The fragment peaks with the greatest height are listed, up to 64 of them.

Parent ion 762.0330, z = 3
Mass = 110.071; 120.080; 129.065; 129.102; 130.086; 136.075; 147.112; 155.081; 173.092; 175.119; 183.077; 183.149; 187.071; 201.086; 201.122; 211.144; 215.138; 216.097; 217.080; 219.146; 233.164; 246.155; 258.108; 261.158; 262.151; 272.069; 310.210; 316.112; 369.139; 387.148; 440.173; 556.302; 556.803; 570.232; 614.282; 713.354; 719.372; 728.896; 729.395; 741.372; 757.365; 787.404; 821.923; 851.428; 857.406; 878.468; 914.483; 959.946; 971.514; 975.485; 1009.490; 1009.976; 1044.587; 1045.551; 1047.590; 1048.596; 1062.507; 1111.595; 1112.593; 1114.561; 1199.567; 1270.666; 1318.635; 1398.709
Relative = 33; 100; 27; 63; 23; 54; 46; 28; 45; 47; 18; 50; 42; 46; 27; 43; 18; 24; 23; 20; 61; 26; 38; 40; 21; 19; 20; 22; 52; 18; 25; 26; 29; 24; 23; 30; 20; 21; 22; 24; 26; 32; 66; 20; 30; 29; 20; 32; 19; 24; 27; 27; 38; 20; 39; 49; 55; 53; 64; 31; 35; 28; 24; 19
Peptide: unidentified
Precursor neutral mass: 2283.077 Da

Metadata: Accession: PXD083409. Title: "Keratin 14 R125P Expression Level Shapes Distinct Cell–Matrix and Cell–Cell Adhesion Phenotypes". Biological source: Homo sapiens. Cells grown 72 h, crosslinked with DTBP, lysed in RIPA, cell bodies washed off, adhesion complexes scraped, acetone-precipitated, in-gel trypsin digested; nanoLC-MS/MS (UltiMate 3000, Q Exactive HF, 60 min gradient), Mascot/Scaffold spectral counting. Recorded for this sample: material: integrin adhesion complexes from keratinocytes; time: 72 h culture; extract: DTBP-crosslinked integrin adhesion complex isolation, in-gel trypsin digestion. Proteins were subjected to digestion with trypsin. Spectra from Q Exactive HF.